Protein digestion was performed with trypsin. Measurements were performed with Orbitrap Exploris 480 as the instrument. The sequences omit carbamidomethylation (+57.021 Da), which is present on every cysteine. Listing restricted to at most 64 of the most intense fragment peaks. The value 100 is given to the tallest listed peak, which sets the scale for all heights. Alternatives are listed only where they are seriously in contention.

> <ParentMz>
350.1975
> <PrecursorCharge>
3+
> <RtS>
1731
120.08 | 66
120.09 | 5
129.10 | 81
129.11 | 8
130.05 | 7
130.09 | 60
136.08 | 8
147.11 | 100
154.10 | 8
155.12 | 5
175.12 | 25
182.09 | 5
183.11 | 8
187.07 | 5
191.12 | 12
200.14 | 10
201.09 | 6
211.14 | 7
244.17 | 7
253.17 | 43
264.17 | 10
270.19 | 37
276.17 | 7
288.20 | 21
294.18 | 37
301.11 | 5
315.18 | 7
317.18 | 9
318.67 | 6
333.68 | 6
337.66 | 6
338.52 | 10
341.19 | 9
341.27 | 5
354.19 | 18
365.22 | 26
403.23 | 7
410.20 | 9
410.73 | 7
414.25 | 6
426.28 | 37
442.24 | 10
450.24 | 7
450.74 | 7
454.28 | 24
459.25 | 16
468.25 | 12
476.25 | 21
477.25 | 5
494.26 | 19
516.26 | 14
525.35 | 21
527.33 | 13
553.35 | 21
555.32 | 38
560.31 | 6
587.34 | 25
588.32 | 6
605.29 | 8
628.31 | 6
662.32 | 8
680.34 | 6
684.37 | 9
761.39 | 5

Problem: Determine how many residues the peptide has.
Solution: Residue count: 9.

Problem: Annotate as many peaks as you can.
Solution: 147.11 = y(1), 294.18 = y(2), 365.22 = y(3), 183.11 = y(3)^2+, 494.26 = y(4), 680.34 = y(6), 468.25 = y(8)^2+, 270.19 = b(2), 426.28 = b(4), 555.32 = b(5), 684.37 = b(6), 129.10 = y(1)-18, 130.09 = y(1)-17, 276.17 = y(2)-18, 476.25 = y(4)-18, 605.29 = y(5)-18, 662.32 = y(6)-18, 761.39 = y(7)-18, 459.25 = y(8)-18^2+, 253.17 = b(2)-17, 333.68 = b(6)-18^2+, 341.27 = a(3), 527.33 = a(5), 187.07 = int. GE, 201.09 = int. EA, 442.24 = int. RVGE, 120.08 = imm F, 129.11 = imm R

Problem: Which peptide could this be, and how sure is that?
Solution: LRVGEEAFK
Assignment confidence: very strong

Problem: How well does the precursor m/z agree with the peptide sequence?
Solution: The m/z calculates to 350.1977, so the error is -0.6 ppm.

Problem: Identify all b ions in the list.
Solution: b2, b4, b5 and b6.

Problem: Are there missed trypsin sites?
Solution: The count is 1, after R2.